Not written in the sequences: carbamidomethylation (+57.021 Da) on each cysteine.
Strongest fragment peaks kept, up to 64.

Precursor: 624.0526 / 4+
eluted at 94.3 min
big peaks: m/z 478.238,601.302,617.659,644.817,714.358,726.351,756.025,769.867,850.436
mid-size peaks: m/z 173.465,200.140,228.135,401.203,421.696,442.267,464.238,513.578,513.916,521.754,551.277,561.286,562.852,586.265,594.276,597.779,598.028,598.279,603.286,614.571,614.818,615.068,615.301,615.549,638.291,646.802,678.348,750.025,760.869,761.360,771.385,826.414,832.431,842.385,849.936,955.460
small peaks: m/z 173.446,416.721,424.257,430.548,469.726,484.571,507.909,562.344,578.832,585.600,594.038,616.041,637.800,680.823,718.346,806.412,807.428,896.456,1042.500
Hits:
- NIDRPDMISYSPYISHSAVGDR	90%
Modified residues: none
Mass error: +2.4 ppm
Share of listed intensity explained: 61%
Bonds covered: 6 of 21
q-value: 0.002
Species: Mus musculus
Fragment assignments:
m/z 200.140: a_2
m/z 228.135: b_2
m/z 401.203: y_11 3+
m/z 421.696: b_7 2+
m/z 469.726: b_8-NH3 2+
m/z 478.238: b_8 2+
m/z 484.571: y_13 3+
m/z 513.578: y_14 3+
m/z 513.916: y_14 3+ iso1
m/z 521.754: b_9 2+
m/z 551.277: y_15 3+
m/z 594.276: b_10-H2O 2+
m/z 601.302: y_11 2+
m/z 603.286: b_10 2+
m/z 637.800: b_11-H2O 2+
m/z 638.291: b_11-NH3 2+
m/z 644.817: y_12 2+
m/z 646.802: b_11 2+
m/z 726.351: y_13 2+
m/z 756.025: y_20 3+
m/z 761.360: y_14-NH3 2+
m/z 769.867: y_14 2+
m/z 826.414: y_15 2+
m/z 842.385: b_7
m/z 955.460: b_8
m/z 1042.500: b_9

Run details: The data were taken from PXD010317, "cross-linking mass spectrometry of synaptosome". Derived from Mus musculus. Sample conditions: run type: fraction series; strain: C57BL/6; material: cerebellum; extract: synaptosome fraction; treatment: DSSO cross-linking; fraction: SCX fraction 18. Digest: trypsin. Fragmentation was carried out by CID, with LTQ Orbitrap Elite as the instrument.